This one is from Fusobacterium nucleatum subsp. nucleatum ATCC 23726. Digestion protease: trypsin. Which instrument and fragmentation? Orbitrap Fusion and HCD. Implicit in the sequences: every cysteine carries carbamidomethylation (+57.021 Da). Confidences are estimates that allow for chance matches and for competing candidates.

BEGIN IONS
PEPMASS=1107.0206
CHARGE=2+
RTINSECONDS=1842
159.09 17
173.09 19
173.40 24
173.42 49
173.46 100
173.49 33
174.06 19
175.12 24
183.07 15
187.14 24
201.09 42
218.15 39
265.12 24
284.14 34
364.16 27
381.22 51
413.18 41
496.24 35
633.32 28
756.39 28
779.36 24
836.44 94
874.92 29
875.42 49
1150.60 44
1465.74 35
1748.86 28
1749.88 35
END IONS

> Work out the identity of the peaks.
218.15 = y(2)+ +AK | 381.22 = y(3)+ +Y | 496.24 = y(4)+ +D | 756.39 = y(6)+ +IF | 1150.60 = y(9)+ +HKE | 1748.86 = y(13)+ | 874.92 = y(13)++ | 201.09 = b(2)+ +EA | 364.16 = b(3)+ +Y | 183.07 = b(2)-H2O+ | 173.09 = a(2)+ | 413.18 = int. PWE | 875.42 = y(13)++ 13C | 1749.88 = y(13)+ 13C

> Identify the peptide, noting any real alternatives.
EAYTPWEWHKEIFDYAK (99%)

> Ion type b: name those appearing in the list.
b2 and b3.

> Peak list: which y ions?
y2, y3, y4, y6, y9 and y13.